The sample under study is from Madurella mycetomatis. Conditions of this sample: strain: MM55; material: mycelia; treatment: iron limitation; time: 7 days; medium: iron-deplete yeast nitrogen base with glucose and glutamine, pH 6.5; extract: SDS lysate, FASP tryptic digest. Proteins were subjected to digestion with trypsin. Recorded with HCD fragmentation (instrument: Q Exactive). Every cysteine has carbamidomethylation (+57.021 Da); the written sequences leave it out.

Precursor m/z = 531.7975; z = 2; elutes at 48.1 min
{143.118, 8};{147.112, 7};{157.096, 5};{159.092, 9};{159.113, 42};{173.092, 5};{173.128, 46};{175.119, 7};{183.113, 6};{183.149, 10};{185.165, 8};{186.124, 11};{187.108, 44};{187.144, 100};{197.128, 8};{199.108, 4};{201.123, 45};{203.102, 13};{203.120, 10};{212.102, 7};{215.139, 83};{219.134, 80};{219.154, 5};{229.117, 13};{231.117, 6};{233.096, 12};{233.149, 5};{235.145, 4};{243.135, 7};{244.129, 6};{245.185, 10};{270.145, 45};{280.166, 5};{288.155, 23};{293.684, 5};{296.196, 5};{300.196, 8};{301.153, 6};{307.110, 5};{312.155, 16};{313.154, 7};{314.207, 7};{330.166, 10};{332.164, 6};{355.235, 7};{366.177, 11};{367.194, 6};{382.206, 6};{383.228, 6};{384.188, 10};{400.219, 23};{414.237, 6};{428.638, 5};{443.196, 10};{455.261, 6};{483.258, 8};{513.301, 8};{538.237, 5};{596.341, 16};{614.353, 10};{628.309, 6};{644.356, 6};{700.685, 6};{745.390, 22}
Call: VGKDLTMVSL
Assignment confidence: 0.99
Chemical formula: C46H83N11O15S
Theoretical neutral mass: 1061.5791 Da
Share of listed intensity explained: 27%
Cleavages seen: 6 of 9
Species: Madurella mycetomatis
Neutral mass: 1061.580 Da
Peptide ends: one end was not made by the enzyme
Peak annotations: b2+ = 157.096 | y2-H2O+ = 201.123 | y2+ = 219.134 | y3-H2O+ = 300.196 | DLT-H2O internal = 312.155 | DLT internal = 330.166 | TMV internal = 332.164 | b4-H2O+ = 382.206 | b4+ = 400.219 | GKDL internal = 414.237 | b5+ = 513.301 | b6-H2O+ = 596.341 | b6+ = 614.353 | b7+ = 745.390